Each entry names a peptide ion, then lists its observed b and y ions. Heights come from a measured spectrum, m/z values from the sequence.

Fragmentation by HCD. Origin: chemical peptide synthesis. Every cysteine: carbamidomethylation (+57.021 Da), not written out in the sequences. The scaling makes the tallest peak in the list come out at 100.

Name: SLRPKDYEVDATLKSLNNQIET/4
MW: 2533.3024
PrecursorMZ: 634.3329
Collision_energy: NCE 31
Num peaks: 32
120.066 100 y1
201.123 14 b2
249.108 25 y2
349.203 6 b6²⁺
357.224 29 b3
401.872 2 b10³⁺
430.735 5 b7²⁺
495.256 27 b8²⁺
544.790 38 b9²⁺
568.637 5 b15³⁺
582.372 6 b5
602.304 56 b10²⁺
606.332 14 b16³⁺
630.843 4 y11²⁺
637.822 38 b11²⁺
644.346 35 b17³⁺
682.360 49 b18³⁺
697.399 10 b6
725.046 55 b19³⁺
744.888 20 b13²⁺
762.741 4 b20³⁺
808.936 8 b14²⁺
852.452 8 b15²⁺
860.462 4 b7
908.994 10 b16²⁺
966.015 12 b17²⁺
989.505 10 b8
1023.037 19 b18²⁺
1087.066 32 b19²⁺
1088.573 11 b9
1203.600 4 b10
1488.769 4 b13

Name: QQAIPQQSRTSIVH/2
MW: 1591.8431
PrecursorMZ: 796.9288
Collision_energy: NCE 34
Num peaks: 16
156.077 39 y1
255.145 9 y2
257.124 18 b2
328.162 34 b3
441.246 3 b4
576.810 11 y10²⁺
712.410 1 y6
719.394 1 b13²⁺
799.442 4 y7
927.501 3 y8
1055.559 3 y9
1152.612 100 y10
1265.696 6 y11
1336.733 11 y12
1338.712 2 b12
1437.781 4 b13

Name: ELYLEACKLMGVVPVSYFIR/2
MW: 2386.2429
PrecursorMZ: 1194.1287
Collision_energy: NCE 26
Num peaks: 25
175.119 15 y1
406.197 9 b3
435.271 6 y3
598.335 3 y4
648.324 12 b5
685.367 18 y5
719.361 12 b6
870.470 18 y15²⁺
879.392 12 b7
881.488 100 y7
934.992 6 y16²⁺
980.556 48 y8
991.534 12 y17²⁺
1007.487 12 b8
1073.065 15 y18²⁺
1079.625 6 y9
1120.571 42 b9
1129.607 6 y19²⁺
1136.646 58 y10
1251.611 27 b10
1267.687 45 y11
1380.771 30 y12
1407.701 21 b12
1506.770 18 b13
1508.866 6 y13

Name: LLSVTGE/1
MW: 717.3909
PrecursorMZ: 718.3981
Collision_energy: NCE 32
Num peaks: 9
148.060 27 y1
205.082 24 y2
227.175 90 b2
306.130 100 y3
314.207 97 b3
405.198 11 y4
413.276 5 b4
492.230 8 y5
514.324 11 b5

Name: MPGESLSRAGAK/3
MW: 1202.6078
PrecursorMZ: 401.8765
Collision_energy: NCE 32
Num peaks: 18
147.113 35 y1
218.150 12 y2
229.101 3 b2
275.171 7 y3
286.122 2 b3
295.174 3 y6²⁺
346.208 10 y4
351.716 7 y7²⁺
395.233 36 y8²⁺
459.754 17 y9²⁺
488.265 100 y10²⁺
502.310 8 y5
536.791 79 y11²⁺
589.342 55 y6
702.426 26 y7
789.458 66 y8
918.500 20 y9
975.522 66 y10

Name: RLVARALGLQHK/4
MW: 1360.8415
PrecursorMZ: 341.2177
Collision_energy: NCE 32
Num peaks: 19
142.589 3 y2²⁺
147.113 13 y1
199.471 2 b5³⁺
270.192 21 b2
284.172 21 y2
298.703 79 b5²⁺
334.222 29 b6²⁺
369.261 10 b3
390.764 16 b7²⁺
412.230 3 y3
419.275 100 b8²⁺
440.298 10 b4
475.817 11 b9²⁺
497.301 1 y9²⁺
525.314 1 y4
539.846 6 b10²⁺
582.336 4 y5
596.399 2 b5
837.542 2 b8

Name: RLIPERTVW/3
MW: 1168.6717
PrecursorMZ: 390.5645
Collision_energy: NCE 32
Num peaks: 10
205.097 50 y1
270.192 100 b2
383.277 52 b3
394.208 16 y6²⁺
433.764 67 b7²⁺
483.298 14 b8²⁺
561.314 22 y4
609.372 21 b5
690.357 35 y5
787.410 74 y6

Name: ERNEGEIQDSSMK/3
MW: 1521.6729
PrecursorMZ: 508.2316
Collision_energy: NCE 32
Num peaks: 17
147.113 7 y1
278.153 6 y2
286.151 2 b2
293.633 1 b5²⁺
348.155 3 y6²⁺
358.154 3 b6²⁺
365.185 5 y3
400.194 3 b3
404.697 3 y7²⁺
452.217 16 y4
529.237 8 b4
567.244 39 y5
586.258 20 b5
695.303 43 y6
715.301 100 b6
808.387 13 y7
828.385 11 b7

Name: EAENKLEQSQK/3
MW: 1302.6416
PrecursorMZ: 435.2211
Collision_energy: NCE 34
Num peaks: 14
147.113 70 y1
201.087 12 b2
275.171 17 y2
362.203 91 y3
430.745 23 y7²⁺
487.767 29 y8²⁺
490.262 57 y4
515.246 5 b9²⁺
552.288 12 y9²⁺
587.807 5 y10²⁺
619.305 100 y5
685.352 4 b6
732.389 84 y6
860.484 12 y7

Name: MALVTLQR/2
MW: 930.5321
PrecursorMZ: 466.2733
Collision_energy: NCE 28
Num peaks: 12
175.119 6 y1
203.085 66 b2
303.178 5 y2
308.692 1 y5²⁺
316.169 42 b3
365.235 4 y6²⁺
415.237 4 b4
416.262 13 y3
517.309 100 y4
616.378 82 y5
729.462 84 y6
800.499 42 y7

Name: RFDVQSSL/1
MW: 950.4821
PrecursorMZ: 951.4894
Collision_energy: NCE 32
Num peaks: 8
132.102 1 y1
304.177 12 b2
419.204 100 b3
434.225 4 y4
518.272 16 b4
646.331 10 b5
733.363 10 b6
820.395 14 b7